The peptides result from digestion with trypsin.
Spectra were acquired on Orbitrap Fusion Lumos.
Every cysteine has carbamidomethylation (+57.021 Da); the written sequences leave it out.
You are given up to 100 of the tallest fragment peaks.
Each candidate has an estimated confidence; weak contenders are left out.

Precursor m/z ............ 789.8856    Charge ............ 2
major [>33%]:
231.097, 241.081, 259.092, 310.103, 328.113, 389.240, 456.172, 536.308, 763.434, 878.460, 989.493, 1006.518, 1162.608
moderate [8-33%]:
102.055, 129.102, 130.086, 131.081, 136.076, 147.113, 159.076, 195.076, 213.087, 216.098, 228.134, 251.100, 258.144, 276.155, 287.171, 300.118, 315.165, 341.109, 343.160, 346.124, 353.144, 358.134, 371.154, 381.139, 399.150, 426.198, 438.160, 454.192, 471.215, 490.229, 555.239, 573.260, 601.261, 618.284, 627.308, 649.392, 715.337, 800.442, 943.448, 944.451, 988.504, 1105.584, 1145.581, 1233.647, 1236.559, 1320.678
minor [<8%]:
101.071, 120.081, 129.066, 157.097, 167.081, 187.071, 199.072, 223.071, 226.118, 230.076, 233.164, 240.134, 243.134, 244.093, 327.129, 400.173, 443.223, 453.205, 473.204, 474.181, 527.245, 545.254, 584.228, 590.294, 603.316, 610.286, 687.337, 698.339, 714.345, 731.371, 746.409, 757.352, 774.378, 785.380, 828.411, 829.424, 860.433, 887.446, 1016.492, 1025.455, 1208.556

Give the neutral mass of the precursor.
In daltons, 1577.757, from (m/z − 1.00728) × 2.

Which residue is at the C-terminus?
Lysine (K)

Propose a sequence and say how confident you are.
  EESAGVQDNLFLEK (high, 99%)

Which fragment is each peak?
101.071 -> immonium Q, 102.055 -> a1, 120.081 -> immonium F, 129.066 -> int. AG, 129.102 -> y1-H2O, 130.086 -> y1-NH3, 131.081 -> int. SA-CO, 147.113 -> y1, 157.097 -> int. GV, 159.076 -> int. SA, 216.098 -> int. SAG, 228.134 -> int. VQ, 230.076 -> int. DN, 231.097 -> a2, 241.081 -> b2-H2O, 243.134 -> int. LE, 244.093 -> int. QD, 258.144 -> y2-H2O, 259.092 -> b2, 276.155 -> y2, 315.165 -> int. SAGV, 328.113 -> b3-H2O, 343.160 -> int. VQD, 346.124 -> b3, 358.134 -> int. QDN, 389.240 -> y3, 399.150 -> b4-H2O, 456.172 -> b5-H2O, 474.181 -> b5, 490.229 -> int. DNLF, 536.308 -> y4, 555.239 -> b6-H2O, 649.392 -> y5, 746.409 -> y6-NH3, 763.434 -> y6, 878.460 -> y7, 988.504 -> y8-H2O, 989.493 -> y8-NH3, 1006.518 -> y8, 1025.455 -> b10-H2O, 1105.584 -> y9, 1145.581 -> y10-NH3, 1162.608 -> y10, 1233.647 -> y11, 1320.678 -> y12